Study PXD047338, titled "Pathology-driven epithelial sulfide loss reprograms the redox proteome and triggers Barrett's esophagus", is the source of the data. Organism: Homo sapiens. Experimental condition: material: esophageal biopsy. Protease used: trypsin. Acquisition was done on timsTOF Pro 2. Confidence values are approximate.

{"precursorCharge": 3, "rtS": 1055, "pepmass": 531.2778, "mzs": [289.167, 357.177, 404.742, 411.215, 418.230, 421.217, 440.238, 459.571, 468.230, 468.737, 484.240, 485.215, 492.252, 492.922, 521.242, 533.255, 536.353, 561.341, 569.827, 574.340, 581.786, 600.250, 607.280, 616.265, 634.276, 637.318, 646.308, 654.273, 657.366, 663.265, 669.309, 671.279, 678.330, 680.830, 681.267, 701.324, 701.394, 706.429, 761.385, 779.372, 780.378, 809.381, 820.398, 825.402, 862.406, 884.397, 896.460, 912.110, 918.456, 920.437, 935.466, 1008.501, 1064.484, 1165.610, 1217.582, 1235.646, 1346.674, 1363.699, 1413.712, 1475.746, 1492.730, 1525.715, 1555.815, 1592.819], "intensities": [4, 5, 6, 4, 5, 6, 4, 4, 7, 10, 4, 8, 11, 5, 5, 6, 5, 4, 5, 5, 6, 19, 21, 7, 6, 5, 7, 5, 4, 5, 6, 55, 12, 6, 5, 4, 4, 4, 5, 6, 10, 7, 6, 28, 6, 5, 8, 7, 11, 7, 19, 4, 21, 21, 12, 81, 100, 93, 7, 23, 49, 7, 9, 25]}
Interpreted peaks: b3 at 357.177; b8^2 at 421.217; y8^2 at 468.230; b6 at 657.366; y7-H2O at 820.398; y8-NH3 at 918.456; y8 at 935.466; y11 at 1235.646; y12-NH3 at 1346.674; y12 at 1363.699; y13-NH3 at 1475.746; y13 at 1492.730
Suggested sequence: VEQATKPSFESGRR (confidence 90%)
Modified residues: none; Chemical formula: C67H110N22O23; Share of listed intensity explained: 46%; Backbone bonds with an ion: 5 of 13; Observed mass: 1590.812 Da; Residues whose order the peaks leave open: A4-K6, P7-S8, F9-R14